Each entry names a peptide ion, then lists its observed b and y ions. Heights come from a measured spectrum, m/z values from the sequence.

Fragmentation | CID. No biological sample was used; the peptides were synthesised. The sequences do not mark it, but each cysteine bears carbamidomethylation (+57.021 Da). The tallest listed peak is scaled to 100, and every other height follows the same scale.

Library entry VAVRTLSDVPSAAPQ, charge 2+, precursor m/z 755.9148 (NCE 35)
BEGIN PEAKS
244.129=34 (y2)
315.166=13 (y3)
426.282=1 (b4)
570.288=71 (y6)
634.354=8 (b13++)
640.414=5 (b6)
669.357=8 (y7)
670.862=2 (y13++)
682.880=5 (b14++)
727.446=3 (b7)
784.384=1 (y8)
842.473=10 (b8)
871.416=3 (y9)
941.541=96 (b9)
1038.594=1 (b10)
1125.626=3 (b11)
1196.663=30 (b12)
1267.700=100 (b13)
END PEAKS

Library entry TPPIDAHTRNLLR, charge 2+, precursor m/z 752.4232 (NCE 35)
BEGIN PEAKS
490.791=100 (y8++)
515.330=5 (y4)
524.271=7 (b5)
548.305=2 (y9++)
552.283=1 (b10++)
595.309=1 (b6)
608.825=1 (b11++)
653.373=23 (y11++)
665.367=4 (b12++)
671.431=6 (y5)
701.899=9 (y12++)
772.479=1 (y6)
909.538=1 (y7)
980.575=15 (y8)
989.516=1 (b9)
1329.727=10 (b12)
END PEAKS

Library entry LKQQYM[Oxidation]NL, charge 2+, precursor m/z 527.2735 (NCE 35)
BEGIN PEAKS
242.186=53 (b2)
246.145=33 (y2)
370.245=24 (b3)
393.180=57 (y3)
404.705=6 (b6++)
461.726=100 (b7++)
470.731=49 (y7++)
498.303=61 (b4)
556.244=80 (y4)
661.367=47 (b5)
684.302=18 (y5)
808.402=57 (b6)
812.361=100 (y6)
922.445=14 (b7)
940.456=8 (y7)
END PEAKS

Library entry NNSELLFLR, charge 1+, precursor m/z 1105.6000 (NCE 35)
BEGIN PEAKS
435.271=7 (y3)
445.168=4 (b4)
548.355=8 (y4)
558.252=9 (b5)
661.440=100 (y5)
671.336=11 (b6)
790.482=11 (y6)
818.404=7 (b7)
877.514=19 (y7)
931.488=3 (b8)
991.557=10 (y8)
END PEAKS

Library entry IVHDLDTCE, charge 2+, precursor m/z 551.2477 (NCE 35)
BEGIN PEAKS
213.160=4 (b2)
289.668=12 (b5++)
308.091=50 (y2)
347.182=5 (b6++)
350.219=9 (b3)
397.706=17 (b7++)
409.139=31 (y3)
445.171=10 (y7++)
465.246=14 (b4)
477.721=93 (b8++)
494.706=52 (y8++)
524.166=69 (y4)
578.330=31 (b5)
637.250=13 (y5)
693.357=63 (b6)
752.277=61 (y6)
794.404=67 (b7)
889.336=8 (y7)
954.435=100 (b8)
988.404=2 (y8)
END PEAKS

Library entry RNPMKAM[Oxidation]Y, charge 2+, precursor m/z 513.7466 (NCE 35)
BEGIN PEAKS
182.081=20 (y1)
264.628=20 (y4++)
271.151=20 (b2)
329.117=33 (y2)
349.692=20 (b6++)
400.154=60 (y3)
423.210=73 (b7++)
499.245=53 (b4)
528.249=7 (y4)
627.340=100 (b5)
698.377=53 (b6)
756.342=13 (y6)
845.412=13 (b7)
870.385=7 (y7)
END PEAKS

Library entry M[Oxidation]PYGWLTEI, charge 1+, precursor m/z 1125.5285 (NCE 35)
BEGIN PEAKS
408.159=1 (b3)
465.180=2 (b4)
475.276=6 (y4)
651.260=33 (b5)
661.356=10 (y5)
718.377=27 (y6)
764.344=86 (b6)
865.391=32 (b7)
881.440=21 (y7)
978.493=10 (y8)
994.434=100 (b8)
END PEAKS

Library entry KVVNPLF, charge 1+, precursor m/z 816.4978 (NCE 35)
BEGIN PEAKS
279.170=10 (y2)
327.239=9 (b3)
376.223=42 (y3)
441.282=33 (b4)
490.266=43 (y4)
538.335=11 (b5)
589.334=10 (y5)
651.419=100 (b6)
688.403=27 (y6)
END PEAKS

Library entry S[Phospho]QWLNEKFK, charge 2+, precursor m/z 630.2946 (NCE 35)
BEGIN PEAKS
276.163=5 (y4++)
294.181=30 (y2)
296.064=16 (b2)
333.184=2 (y5++)
422.276=40 (y3)
482.144=56 (b3)
482.766=79 (y7++)
483.708=6 (b7++)
546.795=96 (y8++)
551.319=64 (y4)
557.242=6 (b8++)
595.228=18 (b4)
665.362=67 (y5)
709.271=6 (b5)
778.446=100 (y6)
838.313=15 (b6)
964.525=71 (y7)
966.408=5 (b7)
1113.476=10 (b8)
END PEAKS

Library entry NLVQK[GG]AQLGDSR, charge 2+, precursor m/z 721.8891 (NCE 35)
BEGIN PEAKS
228.134=10 (b2)
262.151=55 (y2)
327.203=30 (b3)
377.178=9 (y3)
434.199=49 (y4)
455.261=4 (b4)
494.762=6 (y8++)
505.293=1 (b8++)
547.283=51 (y5)
558.791=20 (y9++)
591.317=6 (b10++)
608.326=100 (y10++)
634.833=2 (b11++)
664.868=52 (y11++)
675.342=45 (y6)
697.399=23 (b5)
746.379=77 (y7)
768.436=17 (b6)
896.495=22 (b7)
988.517=47 (y8)
1009.579=37 (b8)
1066.600=7 (b9)
1116.576=58 (y9)
1181.627=29 (b10)
1215.644=16 (y10)
1268.659=4 (b11)
END PEAKS

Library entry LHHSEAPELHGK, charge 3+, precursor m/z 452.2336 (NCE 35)
BEGIN PEAKS
204.134=4 (y2)
227.642=1 (y4++)
238.124=1 (b4++)
251.150=36 (b2)
302.646=13 (b5++)
338.164=49 (b6++)
341.193=100 (y3)
376.208=44 (y7++)
386.690=8 (b7++)
388.209=8 (b3)
440.730=29 (y8++)
475.241=2 (b4)
484.246=6 (y9++)
507.754=2 (b9++)
552.775=88 (y10++)
576.283=9 (b10++)
583.320=9 (y5)
604.284=20 (b5)
604.794=6 (b11++)
621.305=12 (y11++)
675.321=38 (b6)
680.373=47 (y6)
751.410=6 (y7)
901.416=1 (b8)
END PEAKS

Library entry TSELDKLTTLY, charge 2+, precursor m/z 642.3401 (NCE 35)
BEGIN PEAKS
182.081=3 (y1)
189.087=3 (b2)
295.165=32 (y2)
318.130=11 (b3)
394.213=1 (b7++)
396.213=16 (y3)
427.237=2 (y7++)
431.214=13 (b4)
444.737=3 (b8++)
483.779=5 (y8++)
495.261=17 (b9++)
497.261=17 (y4)
546.241=23 (b5)
548.300=9 (y9++)
551.803=100 (b10++)
591.816=4 (y10++)
610.345=20 (y5)
674.336=12 (b6)
738.440=14 (y6)
787.420=26 (b7)
853.467=33 (y7)
888.467=54 (b8)
966.551=27 (y8)
989.515=59 (b9)
1095.593=19 (y9)
1102.599=49 (b10)
END PEAKS

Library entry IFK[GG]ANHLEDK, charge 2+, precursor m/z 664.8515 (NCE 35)
BEGIN PEAKS
261.160=5 (b2)
262.140=22 (y2)
391.182=10 (y3)
503.298=49 (b3)
504.266=26 (y4)
534.775=100 (y8++)
574.335=11 (b4)
591.799=8 (b9++)
608.309=88 (y9++)
641.325=19 (y5)
688.378=4 (b5)
755.368=26 (y6)
825.437=14 (b6)
826.405=78 (y7)
938.521=20 (b7)
1067.563=37 (b8)
1068.543=44 (y8)
1182.590=20 (b9)
1215.612=2 (y9)
END PEAKS

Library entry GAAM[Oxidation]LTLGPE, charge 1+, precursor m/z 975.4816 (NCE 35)
BEGIN PEAKS
415.219=7 (y4)
460.222=7 (b5)
516.266=14 (y5)
561.270=23 (b6)
629.350=12 (y6)
674.354=96 (b7)
731.376=100 (b8)
776.386=7 (y7)
828.428=8 (b9)
847.423=10 (y8)
END PEAKS